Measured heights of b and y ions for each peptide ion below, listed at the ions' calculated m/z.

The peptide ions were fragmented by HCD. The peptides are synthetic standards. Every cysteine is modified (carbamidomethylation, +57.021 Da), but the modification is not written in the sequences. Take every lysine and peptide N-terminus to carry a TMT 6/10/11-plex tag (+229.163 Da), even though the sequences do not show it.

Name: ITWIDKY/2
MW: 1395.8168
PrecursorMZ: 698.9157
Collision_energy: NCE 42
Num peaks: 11
343.2543 57 b1
444.3019 67 b2
539.3391 100 y2
608.3787 4 b6^2+
630.3813 44 b3
654.3660 36 y3
743.4653 13 b4
767.4501 29 y4
858.4922 48 b5
953.5294 20 y5
1054.5770 30 y6

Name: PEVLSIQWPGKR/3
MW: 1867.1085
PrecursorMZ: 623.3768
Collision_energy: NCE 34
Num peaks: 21
175.1190 57 y1
343.7292 79 y4^2+
436.7688 33 y5^2+
456.2656 78 b2
500.7981 21 y6^2+
555.3340 48 b3
557.3401 21 y7^2+
600.8561 36 y8^2+
657.3982 64 y9^2+
668.4180 60 b4
686.4510 100 y4
706.9324 91 y10^2+
755.4501 76 b5
771.4537 29 y11^2+
847.5057 66 b11^2+
868.5341 34 b6
872.5304 29 y5
996.5927 81 b7
1000.5890 17 y6
1182.6720 9 b8
1200.7051 17 y8

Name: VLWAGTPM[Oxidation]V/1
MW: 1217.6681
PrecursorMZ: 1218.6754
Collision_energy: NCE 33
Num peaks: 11
265.1216 3 y2
329.2386 47 b1
362.1744 35 y3
442.3227 79 b2
463.2221 3 y4
628.4020 70 b3
699.4391 62 b4
756.4606 57 b5
777.3600 1 y7
857.5082 100 b6
1101.5964 2 b8

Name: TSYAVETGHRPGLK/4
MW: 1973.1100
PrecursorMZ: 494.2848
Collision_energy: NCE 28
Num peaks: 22
245.1835 2 y2^2+
312.8695 3 y6^3+
331.8767 3 y7^3+
365.5592 17 y8^3+
376.2757 12 y1
400.2712 3 y5^2+
408.5735 10 y9^3+
418.2499 8 b2
441.5963 21 y10^3+
465.2753 3 y11^3+
468.8007 17 y6^2+
497.3114 53 y7^2+
547.8352 92 y8^2+
581.3132 31 b3
612.3565 100 y9^2+
643.4340 3 y4
652.3503 76 b4
661.8907 21 y10^2+
666.3489 3 b10^2+
697.4093 3 y11^2+
751.4188 19 b5
880.4614 7 b6

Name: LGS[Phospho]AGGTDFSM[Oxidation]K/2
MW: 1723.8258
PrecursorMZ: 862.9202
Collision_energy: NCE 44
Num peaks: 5
343.2543 78 b1
376.2757 100 y1
400.2757 52 b2
523.3112 3 y2
610.3431 6 y3

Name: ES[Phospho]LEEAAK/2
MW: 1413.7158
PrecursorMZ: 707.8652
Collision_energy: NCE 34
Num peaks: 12
359.2128 84 b1
376.2757 100 y1
447.3128 47 y2
518.3500 57 y3
526.2112 17 b2
647.3926 47 y4
768.3378 12 b4
776.4351 40 y5
889.5192 56 y6
897.3804 15 b5
968.4175 6 b6
1039.4546 8 b7

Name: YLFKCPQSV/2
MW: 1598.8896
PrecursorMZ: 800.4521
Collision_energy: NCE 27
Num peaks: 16
393.2336 48 b1
430.2296 31 y4
505.8256 22 b4^2+
506.3176 44 b2
585.8409 56 b5^2+
590.2603 18 y5
604.3390 3 y8^2+
634.3673 7 b6^2+
653.3860 20 b3
698.3966 100 b7^2+
741.9126 83 b8^2+
947.5182 22 y6
1010.6439 13 b4
1094.5865 18 y7
1170.6746 11 b5
1207.6707 20 y8

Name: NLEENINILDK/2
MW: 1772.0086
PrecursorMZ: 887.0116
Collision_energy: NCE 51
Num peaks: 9
344.2131 100 b1
376.2757 26 y1
457.2972 27 b2
491.3027 5 y2
586.3398 30 b3
604.3867 3 y3
715.3824 15 b4
829.4253 13 b5
942.5094 1 b6

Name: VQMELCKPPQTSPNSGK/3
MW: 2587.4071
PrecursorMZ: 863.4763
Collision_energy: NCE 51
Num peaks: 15
329.2386 94 b1
366.2161 3 y5^2+
376.2757 17 y1
433.2972 18 y2
457.2972 100 b2
520.3292 16 y3
588.3377 31 b3
634.3721 8 y4
717.3802 47 b4
731.4249 19 y5
818.4570 4 y6
830.4644 9 b5
919.5046 2 y7
990.4950 3 b6
1144.6160 1 y9

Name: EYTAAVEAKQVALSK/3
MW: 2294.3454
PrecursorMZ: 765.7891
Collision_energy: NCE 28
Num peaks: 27
359.2128 13 b1
376.2757 11 y1
463.3078 12 y2
522.2761 6 b2
576.3918 10 y3
616.4105 6 y7^2+
623.3238 6 b3
647.4290 18 y4
651.9291 13 y8^2+
694.3609 7 b4
711.4056 16 b9^2+
716.4504 7 y9^2+
746.4974 10 y5
765.3980 100 b5
775.4349 18 b10^2+
801.5032 7 y11^2+
824.9692 15 b11^2+
837.0217 6 y12^2+
860.4877 11 b12^2+
864.4664 8 b6
874.5559 5 y6
887.5456 6 y13^2+
917.0297 8 b13^2+
960.5458 5 b14^2+
969.0772 12 y14^2+
993.5090 9 b7
1064.5461 4 b8